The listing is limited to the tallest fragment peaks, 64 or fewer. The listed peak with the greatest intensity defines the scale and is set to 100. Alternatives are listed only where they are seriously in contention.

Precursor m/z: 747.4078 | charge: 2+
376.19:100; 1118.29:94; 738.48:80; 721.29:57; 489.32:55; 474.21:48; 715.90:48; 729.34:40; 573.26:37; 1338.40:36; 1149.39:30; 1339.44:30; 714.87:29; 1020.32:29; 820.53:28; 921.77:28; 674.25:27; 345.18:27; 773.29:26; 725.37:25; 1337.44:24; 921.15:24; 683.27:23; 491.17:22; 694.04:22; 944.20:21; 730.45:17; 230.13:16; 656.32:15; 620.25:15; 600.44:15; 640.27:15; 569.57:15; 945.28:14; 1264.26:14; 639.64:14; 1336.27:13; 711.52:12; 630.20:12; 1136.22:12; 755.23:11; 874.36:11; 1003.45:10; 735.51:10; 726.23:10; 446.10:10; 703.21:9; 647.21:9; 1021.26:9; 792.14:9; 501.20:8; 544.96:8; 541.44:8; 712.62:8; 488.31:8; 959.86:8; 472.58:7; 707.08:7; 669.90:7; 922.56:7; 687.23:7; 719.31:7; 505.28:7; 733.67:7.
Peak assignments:
* 376.19 = y(1) +K(tmt)
* 491.17 = y(2) +D
* 620.25 = y(3) +E
* 721.29 = y(4) +T
* 820.53 = y(5) +V
* 1020.32 = y(7) +VT
* 1149.39 = y(8) +E
* 345.18 = b(1) +(tmt)-D
* 474.21 = b(2) +E
* 573.26 = b(3) +V
* 674.25 = b(4) +T
* 773.29 = b(5) +V
* 874.36 = b(6) +T
* 1003.45 = b(7) +E
* 1118.29 = b(8) +D
* 703.21 = y(4)-H2O
* 656.32 = b(4)-H2O
* 755.23 = b(5)-H2O
* 446.10 = a(2)
* 738.48 = prec-H2O^2
* 1021.26 = y(7) 13C
Assignment: (tmt)-DEVTVTEDK(tmt)
Certainty: firm, 99%
Theoretical neutral mass: 1492.8026 Da | Error: -1.1 ppm | Bonds covered: 8 of 8 | From protein: Large ribosomal subunit protein P1 (Rplp1, P47955) | Order taken from the database: none

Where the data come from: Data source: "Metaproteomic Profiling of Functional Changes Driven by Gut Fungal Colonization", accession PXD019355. Sample species: Mus musculus. Experimental condition: material: jejunal tissue. Digestion protease: trypsin. Acquisition details: instrument Orbitrap Fusion Lumos, fragmentation CID. The fragment scans are low resolution (about ±0.5 m/z).